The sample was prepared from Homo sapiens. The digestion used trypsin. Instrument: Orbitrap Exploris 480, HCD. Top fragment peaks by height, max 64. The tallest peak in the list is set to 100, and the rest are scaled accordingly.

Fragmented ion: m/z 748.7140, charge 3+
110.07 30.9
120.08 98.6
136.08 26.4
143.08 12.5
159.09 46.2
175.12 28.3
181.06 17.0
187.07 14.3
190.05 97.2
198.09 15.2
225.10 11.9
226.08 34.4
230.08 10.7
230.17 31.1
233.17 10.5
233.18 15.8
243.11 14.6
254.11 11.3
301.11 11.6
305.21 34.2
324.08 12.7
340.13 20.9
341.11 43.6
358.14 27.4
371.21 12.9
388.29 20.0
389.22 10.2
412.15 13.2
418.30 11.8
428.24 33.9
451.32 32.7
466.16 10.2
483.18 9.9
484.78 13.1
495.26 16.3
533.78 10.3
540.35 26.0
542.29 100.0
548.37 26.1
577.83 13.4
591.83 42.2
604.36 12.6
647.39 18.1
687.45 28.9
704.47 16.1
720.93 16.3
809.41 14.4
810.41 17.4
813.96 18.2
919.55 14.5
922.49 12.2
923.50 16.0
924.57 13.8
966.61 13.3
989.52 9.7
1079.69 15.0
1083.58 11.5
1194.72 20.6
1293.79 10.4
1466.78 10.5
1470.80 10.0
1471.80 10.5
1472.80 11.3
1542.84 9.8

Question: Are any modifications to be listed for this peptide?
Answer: Yes. Modification entry: acetylation on the N-terminus, oxidation on M1 and a TMTpro tag on K16.

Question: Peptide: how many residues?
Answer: 16 residues long.

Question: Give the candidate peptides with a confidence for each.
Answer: (ac)-M(ox)QNDAGEFVDLYVPRK(tmtpro)
Certainty: almost certain

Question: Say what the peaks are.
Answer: 120.08 -> Imm-F; 136.08 -> Imm-Y; 190.05 -> b1; 254.11 -> b2-CH4SO; 301.11 -> int NDA; 305.21 -> tag ion; 358.14 -> int QND; 451.32 -> y1; 483.18 -> b4-CH4SO; 540.35 -> y6++; 647.39 -> y8++; 687.45 -> y3-NH3; 704.47 -> y3; 720.93 -> y9++; 813.96 -> y11++; 966.61 -> y5; 1079.69 -> y6; 1194.72 -> y7; 1293.79 -> y8